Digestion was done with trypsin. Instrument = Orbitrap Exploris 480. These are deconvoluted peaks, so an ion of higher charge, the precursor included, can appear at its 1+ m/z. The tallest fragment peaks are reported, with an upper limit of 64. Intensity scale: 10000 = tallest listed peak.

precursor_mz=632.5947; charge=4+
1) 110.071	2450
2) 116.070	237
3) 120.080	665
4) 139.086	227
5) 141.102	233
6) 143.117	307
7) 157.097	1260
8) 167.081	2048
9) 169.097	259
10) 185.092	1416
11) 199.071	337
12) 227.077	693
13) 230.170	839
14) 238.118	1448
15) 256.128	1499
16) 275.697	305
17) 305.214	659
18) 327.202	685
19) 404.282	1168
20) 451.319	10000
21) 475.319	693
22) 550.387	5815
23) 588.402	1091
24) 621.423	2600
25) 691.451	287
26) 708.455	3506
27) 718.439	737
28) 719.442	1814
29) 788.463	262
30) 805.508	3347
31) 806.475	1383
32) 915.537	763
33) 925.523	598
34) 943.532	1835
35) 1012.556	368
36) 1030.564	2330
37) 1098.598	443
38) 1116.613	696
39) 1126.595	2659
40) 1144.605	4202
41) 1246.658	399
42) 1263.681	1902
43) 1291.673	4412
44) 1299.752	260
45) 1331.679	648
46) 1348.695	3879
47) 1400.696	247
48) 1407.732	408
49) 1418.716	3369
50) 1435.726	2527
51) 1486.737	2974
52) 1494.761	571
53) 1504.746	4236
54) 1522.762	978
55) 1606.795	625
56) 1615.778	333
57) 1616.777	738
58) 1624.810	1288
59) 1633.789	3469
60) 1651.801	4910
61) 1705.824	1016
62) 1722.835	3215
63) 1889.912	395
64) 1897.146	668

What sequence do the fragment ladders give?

The precursor at m/z 632.5947, charge 4+, has a neutral mass of 2526.350 Da.

y series, C-terminal end first, starting from the mass of water plus a proton (19.018):
y1 451.319: +432.301 = K(+304.21)
y2 550.387: +99.068 = V
y3 621.423: +71.036 = A
y4 708.455: +87.032 = S
y5 805.508: +97.053 = P
MH+ - last y ion: 1721.85 = an unread stretch

b ions, from the N-terminus, starting at a proton (1.007):
b1 404.282: +403.275 = V with the terminal +304.21
b2 475.319: +71.037 = A
b3 588.402: +113.083 = L/I
b4 719.442: +131.040 = M
b5 806.475: +87.033 = S
b6 943.532: +137.057 = H
b7 1030.564: +87.032 = S
b8 1144.605: +114.041 = N
b9 1291.673: +147.068 = F
b10 1348.695: +57.022 = G
b11 1435.726: +87.031 = S
b12 1522.762: +87.036 = S
b13 1651.801: +129.039 = E
b14 1722.835: +71.034 = A

The matched peptide is [TMTpro]-VALMSHSNFGSSEAPSAVK[TMTpro], calculated mass 2526.340 Da. The masses do not tell L from I, so that choice is not read from the ladders.

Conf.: secure
Explained peaks:
* 451.319 = y(1)
* 550.387 = y(2)
* 275.697 = y(2)++
* 621.423 = y(3)
* 708.455 = y(4)
* 805.508 = y(5)
* 404.282 = b(1)
* 475.319 = b(2)
* 588.402 = b(3)
* 719.442 = b(4)
* 806.475 = b(5)
* 943.532 = b(6)
* 1030.564 = b(7)
* 1144.605 = b(8)
* 1291.673 = b(9)
* 1348.695 = b(10)
* 1435.726 = b(11)
* 1522.762 = b(12)
* 1651.801 = b(13)
* 1722.835 = b(14)
* 788.463 = b(5)-H2O
* 925.523 = b(6)-H2O
* 1012.556 = b(7)-H2O
* 1126.595 = b(8)-H2O
* 1331.679 = b(10)-NH3
* 1504.746 = b(12)-H2O
* 1633.789 = b(13)-H2O
* 1705.824 = b(14)-NH3
* 1889.912 = b(16)-NH3
* 691.451 = a(4)
* 915.537 = a(6)
* 1116.613 = a(8)
* 1263.681 = a(9)
* 1407.732 = a(11)
* 1494.761 = a(12)
* 141.102 = internal AP-CO
* 157.097 = internal PS-CO
* 167.081 = internal PS-H2O
* 169.097 = internal AP
* 185.092 = internal PS
* 238.118 = internal APS-H2O
* 256.128 = internal APS
* 110.071 = Imm-H
* 120.080 = Imm-F
* 305.214 = tag ion